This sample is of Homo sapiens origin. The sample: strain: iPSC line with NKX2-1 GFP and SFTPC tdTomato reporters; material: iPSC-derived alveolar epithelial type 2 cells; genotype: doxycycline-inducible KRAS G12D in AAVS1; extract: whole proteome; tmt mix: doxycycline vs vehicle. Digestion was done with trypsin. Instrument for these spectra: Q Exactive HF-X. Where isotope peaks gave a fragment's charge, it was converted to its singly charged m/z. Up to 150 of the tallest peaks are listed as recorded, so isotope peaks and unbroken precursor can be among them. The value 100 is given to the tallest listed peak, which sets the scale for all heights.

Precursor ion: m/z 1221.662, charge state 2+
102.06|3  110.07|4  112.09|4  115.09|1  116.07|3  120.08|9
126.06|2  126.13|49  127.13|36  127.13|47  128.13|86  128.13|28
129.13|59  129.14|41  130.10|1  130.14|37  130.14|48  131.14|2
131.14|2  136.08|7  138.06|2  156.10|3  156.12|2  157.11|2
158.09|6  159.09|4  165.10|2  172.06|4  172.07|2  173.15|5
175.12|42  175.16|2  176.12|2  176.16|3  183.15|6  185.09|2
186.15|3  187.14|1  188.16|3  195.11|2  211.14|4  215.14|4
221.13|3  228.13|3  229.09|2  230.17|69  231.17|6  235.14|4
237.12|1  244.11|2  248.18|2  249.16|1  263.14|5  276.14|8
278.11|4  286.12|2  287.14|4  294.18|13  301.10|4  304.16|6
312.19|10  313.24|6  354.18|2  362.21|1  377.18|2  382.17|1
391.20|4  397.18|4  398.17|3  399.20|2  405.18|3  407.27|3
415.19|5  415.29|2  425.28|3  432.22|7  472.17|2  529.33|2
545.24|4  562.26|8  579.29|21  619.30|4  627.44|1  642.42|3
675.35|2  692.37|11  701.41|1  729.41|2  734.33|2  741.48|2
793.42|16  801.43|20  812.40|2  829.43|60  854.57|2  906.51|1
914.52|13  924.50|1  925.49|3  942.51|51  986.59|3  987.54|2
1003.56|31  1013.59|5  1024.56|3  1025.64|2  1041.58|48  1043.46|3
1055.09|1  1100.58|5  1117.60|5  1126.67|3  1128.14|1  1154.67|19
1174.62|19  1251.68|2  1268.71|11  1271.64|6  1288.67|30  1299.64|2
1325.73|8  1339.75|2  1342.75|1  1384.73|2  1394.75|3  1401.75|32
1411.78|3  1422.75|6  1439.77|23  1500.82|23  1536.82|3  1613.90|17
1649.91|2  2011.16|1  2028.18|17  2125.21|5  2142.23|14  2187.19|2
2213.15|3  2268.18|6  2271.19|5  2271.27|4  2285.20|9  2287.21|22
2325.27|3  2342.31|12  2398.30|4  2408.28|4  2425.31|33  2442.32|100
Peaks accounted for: 175.12 y(1), 304.16 y(2), 432.22 y(3), 579.29 y(4), 692.37 y(5), 793.42 y(6), 906.51 y(7), 1003.56 y(8), 1117.60 y(9), 1174.62 y(10), 1288.67 y(11), 1401.75 y(12), 1500.82 y(13), 1613.90 y(14), 829.43 b(5), 942.51 b(6), 1041.58 b(7), 1154.67 b(8), 1268.71 b(9), 1325.73 b(10), 1439.77 b(11), 1536.82 b(12), 1649.91 b(13), 157.11 y(1)-H2O, 158.09 y(1)-NH3, 287.14 y(2)-NH3, 415.19 y(3)-NH3, 562.26 y(4)-NH3, 675.35 y(5)-NH3, 1100.58 y(9)-NH3, 1271.64 y(11)-NH3, 1384.73 y(12)-NH3, 812.40 b(5)-NH3, 924.50 b(6)-H2O, 925.49 b(6)-NH3, 1024.56 b(7)-NH3, 1251.68 b(9)-NH3, 1422.75 b(11)-NH3, 801.43 a(5), 914.52 a(6), 1013.59 a(7), 1126.67 a(8), 1411.78 a(11), 2442.32 parent, 172.07 int(NG), 183.15 int(PI-CO), 187.14 int(IT-CO), 211.14 int(PI), 215.14 int(IT), 228.13 int(IN), 276.14 int(FQ), 286.12 int(NGN), 294.18 int(PIT-H2O), 312.19 int(PIT), 362.21 int(TIF), 399.20 int(INGN), 405.18 int(FQE), 425.28 int(PITI), 102.06 immonium E, 112.09 immonium R-NH3, 120.08 immonium F, 230.17 cleaved tag, 126.13 reporter, 127.13 reporter, 127.13 reporter, 128.13 reporter, 128.13 reporter, 129.13 reporter, 129.14 reporter, 130.14 reporter, 130.14 reporter, 131.14 reporter, 131.14 reporter, 176.12 y(1)+i, 231.17 cleaved tag+i
Assignment: [TMT6plex]-AENGK[Succinyl]LVINGNPITIFQER 0.90
PTMs: a TMT 6/10/11-plex tag on the N-terminus and succinylation on K5
Elemental formula: C105[13C]4H177N28[15N]O34
Monoisotopic mass: 2441.3117 Da
Intensity explained: 81%
Backbone bonds with an ion: 14 of 18
Taxon: Homo sapiens
Stretches of unproven order: A1-K5